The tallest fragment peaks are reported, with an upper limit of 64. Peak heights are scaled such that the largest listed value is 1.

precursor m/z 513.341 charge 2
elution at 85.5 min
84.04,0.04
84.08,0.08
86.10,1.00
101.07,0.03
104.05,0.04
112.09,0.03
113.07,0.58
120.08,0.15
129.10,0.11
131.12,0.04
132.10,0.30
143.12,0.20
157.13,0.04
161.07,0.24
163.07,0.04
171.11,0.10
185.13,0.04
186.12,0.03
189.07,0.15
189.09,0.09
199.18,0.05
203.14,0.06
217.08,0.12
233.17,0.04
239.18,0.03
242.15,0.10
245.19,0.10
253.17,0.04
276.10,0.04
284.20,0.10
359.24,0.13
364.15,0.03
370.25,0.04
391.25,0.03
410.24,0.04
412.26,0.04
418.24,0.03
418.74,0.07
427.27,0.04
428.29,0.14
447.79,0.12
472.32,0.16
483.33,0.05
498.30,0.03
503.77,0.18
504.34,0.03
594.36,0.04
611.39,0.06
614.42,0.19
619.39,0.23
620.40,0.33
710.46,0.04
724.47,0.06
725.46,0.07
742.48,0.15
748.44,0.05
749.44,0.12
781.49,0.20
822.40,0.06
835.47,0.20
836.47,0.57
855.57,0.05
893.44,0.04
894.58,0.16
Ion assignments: y1 +L (132.10) | y2 +L (245.19) | y6 (614.42) | y7 +Q (742.48) | y8 +L (855.57) | y8²⁺ (428.29) | b2 +GL (171.11) | b3 +L (284.20) | b4 +Q (412.26) | b7 +GKL (710.46) | b8 +A (781.49) | b8²⁺ (391.25) | b9 +L (894.58) | b9²⁺ (447.79) | y7-NH3 (725.46) | a2 (143.12) | prec-H2O²⁺ (504.34) | internal GKLA (370.25) | internal LQGK (427.27) | Imm-Q-NH3 (84.04) | Imm-K-NH3 (84.08) | Imm-L/I (86.10) | Imm-Q (101.07)
Suggested sequence: GLLQGKLALL
ID confidence: 99%
Modified residues: none | Molecular formula: C48H88N12O12 | Calculated mass: 1024.6645 Da | Matched intensity: 42% | Cleavages seen: 6 of 9 | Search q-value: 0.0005 | Source protein: Ribosyldihydronicotinamide dehydrogenase [quinone] (NQO2, P16083) | Position in protein: 136-145 | Residues the ladder does not order: G1-L2, G5-L7
Further peaks fit a co-eluting peptide: GMSEFLRAL/2 at m/z 512.27, with b2 (189.07) | y2 (203.14) | b3 (276.10) | y3 (359.24) | y4 (472.32) | y5 (619.39) | y6 (748.44) | y7 (835.47)

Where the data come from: Sampled organism(s): Homo sapiens. HLA-I complexes from SK-N-MC/HLA-A*02:01 cells were immunoprecipitated (bb7.2 then w6/32) and acid-eluted. Peptides were fractionated on monolithic C18 RP-HPLC into pools, then analysed label-free on an Orbitrap Fusion. Experimental condition: run type: fraction series; strain: SK-N-MC expressing HLA-A*02:01; material: cells; health: Ewing sarcoma; treatment: interferon gamma; dose: 100 IU/mL; time: 24 h; extract: HLA class I peptides (bb7.2 immunoprecipitation); fraction: 4. The analysis was done without digesting the sample with a protease. Run on Orbitrap Fusion, fragmented with HCD.